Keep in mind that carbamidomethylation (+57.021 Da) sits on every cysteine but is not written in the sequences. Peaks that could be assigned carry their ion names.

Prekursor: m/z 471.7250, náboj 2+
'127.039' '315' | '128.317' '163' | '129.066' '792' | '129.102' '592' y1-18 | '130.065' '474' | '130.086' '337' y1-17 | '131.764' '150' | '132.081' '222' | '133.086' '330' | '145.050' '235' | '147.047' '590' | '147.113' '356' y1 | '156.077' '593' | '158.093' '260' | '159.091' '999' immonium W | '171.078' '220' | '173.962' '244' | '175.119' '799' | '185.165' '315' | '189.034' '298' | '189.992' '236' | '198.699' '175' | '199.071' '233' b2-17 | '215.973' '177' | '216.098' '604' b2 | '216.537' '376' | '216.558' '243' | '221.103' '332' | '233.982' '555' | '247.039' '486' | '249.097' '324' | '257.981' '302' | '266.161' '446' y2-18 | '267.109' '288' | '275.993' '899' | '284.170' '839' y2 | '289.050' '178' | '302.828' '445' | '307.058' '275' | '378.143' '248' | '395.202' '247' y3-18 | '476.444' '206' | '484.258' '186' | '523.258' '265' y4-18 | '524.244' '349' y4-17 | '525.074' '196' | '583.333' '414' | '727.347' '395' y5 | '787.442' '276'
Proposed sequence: TNWQEHK (0.80)

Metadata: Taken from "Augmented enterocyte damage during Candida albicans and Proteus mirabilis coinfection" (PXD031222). The study covers Candida albicans and Proteus mirabilis HI4320. Experimental condition: strain: HI4320; medium: KBM cell culture medium; treatment: none (unconditioned medium); time: 5 h. Digestion: trypsin. Spectra from Q Exactive HF.